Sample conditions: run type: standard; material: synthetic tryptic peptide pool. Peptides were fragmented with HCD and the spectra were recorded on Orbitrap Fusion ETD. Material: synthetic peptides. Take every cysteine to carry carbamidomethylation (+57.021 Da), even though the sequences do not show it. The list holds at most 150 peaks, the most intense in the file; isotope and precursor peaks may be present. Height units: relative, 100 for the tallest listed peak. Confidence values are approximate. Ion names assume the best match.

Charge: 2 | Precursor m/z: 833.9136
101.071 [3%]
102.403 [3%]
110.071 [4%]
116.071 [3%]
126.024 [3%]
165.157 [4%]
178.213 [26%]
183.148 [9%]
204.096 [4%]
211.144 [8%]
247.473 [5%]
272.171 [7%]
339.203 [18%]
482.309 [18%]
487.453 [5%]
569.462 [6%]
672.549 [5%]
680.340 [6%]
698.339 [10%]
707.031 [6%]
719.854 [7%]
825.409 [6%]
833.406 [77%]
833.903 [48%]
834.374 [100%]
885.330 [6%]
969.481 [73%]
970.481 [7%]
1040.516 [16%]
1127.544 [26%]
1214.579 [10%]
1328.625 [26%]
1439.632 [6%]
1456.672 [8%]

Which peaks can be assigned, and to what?
272.17 -> y2+ +PR | 482.31 -> y4+ +PL | 969.48 -> y8+ | 1040.52 -> y9+ +A | 1127.54 -> y10+ +S | 1214.58 -> y11+ +S | 1328.63 -> y12+ +N | 1456.67 -> y13+ +Q | 211.14 -> b2+ +PL | 339.20 -> b3+ +Q | 698.34 -> b7+ | 1439.63 -> y13-NH3+ | 680.34 -> b7-H2O+ | 183.15 -> a2+ | 825.41 -> p-NH3++ | 833.90 -> p++ | 101.07 -> Q immonium | 970.48 -> y8+ iso1

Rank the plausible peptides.
PLQNSSAPCTEPLPR
Estimated probability: 99%
Other contenders: none in contention